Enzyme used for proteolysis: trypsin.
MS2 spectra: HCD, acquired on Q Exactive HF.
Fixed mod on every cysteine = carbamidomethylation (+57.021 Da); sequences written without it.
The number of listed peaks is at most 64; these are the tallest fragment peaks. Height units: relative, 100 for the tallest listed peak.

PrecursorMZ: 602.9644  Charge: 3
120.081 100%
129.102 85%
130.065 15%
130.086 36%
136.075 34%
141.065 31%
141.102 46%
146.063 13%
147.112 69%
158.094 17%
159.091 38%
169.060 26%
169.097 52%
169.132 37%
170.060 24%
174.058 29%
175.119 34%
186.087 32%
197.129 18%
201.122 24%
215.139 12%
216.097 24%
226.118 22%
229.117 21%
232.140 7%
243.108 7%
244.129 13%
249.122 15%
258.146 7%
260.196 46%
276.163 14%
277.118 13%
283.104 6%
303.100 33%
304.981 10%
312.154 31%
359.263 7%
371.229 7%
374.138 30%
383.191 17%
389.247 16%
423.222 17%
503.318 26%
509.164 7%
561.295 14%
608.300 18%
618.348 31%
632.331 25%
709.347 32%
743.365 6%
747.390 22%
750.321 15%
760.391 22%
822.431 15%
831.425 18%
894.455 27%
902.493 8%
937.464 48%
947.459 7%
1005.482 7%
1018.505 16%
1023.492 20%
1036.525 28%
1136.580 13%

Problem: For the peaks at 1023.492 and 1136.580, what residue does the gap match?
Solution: The step is 113.088; leucine or isoleucine (L/I) has residue mass 113.084 and matches it.

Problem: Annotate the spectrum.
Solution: y1 +K 147.112, y2 +L 260.196, y3 +V 359.263, y5 +GS 503.318, y6 +D 618.348, y7 +E 747.390, y8 +F 894.455, y9 +E 1023.492, y10 +L 1136.580, b2 +AN 186.087, y1-H2O 129.102, y1-NH3 130.086, y4-NH3++ 215.139, y9-H2O 1005.482, b2-NH3 169.060, b3-NH3 283.104, a2 158.094, int GSV-H2O 226.118, int GSV 244.129, int KLE 371.229, immonium F 120.081

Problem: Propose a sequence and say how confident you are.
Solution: ANNQDKLEFEDGSVLK
ID confidence: almost certain

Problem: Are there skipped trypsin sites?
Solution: The peptide has 1, after K6.

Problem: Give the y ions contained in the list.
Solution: y1, y2, y3, y5, y6, y7, y8, y9 and y10.

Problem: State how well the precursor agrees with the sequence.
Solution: The calculated value is m/z 602.9671, and the resulting error is -4.5 ppm.

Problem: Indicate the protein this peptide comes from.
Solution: Ubiquitin carboxyl-terminal hydrolase isozyme L1 (Uchl1, Q9R0P9), residues 100 to 115.